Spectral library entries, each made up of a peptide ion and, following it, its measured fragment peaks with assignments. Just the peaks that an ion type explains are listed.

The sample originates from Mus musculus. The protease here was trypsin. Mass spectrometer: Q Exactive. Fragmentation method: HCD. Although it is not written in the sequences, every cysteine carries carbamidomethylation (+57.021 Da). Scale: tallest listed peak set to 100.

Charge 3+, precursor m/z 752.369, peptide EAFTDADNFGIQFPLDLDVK
201.087 6 b2
217.081 4 int. TD
246.182 20 y2
326.172 13 int. PLD
361.209 11 y3
400.232 16 y7²⁺
474.293 14 y4
528.788 7 y9-H2O²⁺
546.221 11 b5-H2O
554.285 30 int. PLDLD
589.321 14 y5
617.254 5 b6-H2O
653.352 7 int. PLDLDV
702.403 13 y6
799.456 100 y7
847.309 4 b8-NH3
864.340 7 b8
946.525 45 y8
1057.565 30 y9-NH3
1068.423 12 b10
1074.589 18 y9
1244.693 5 y11
Est. probability: 99%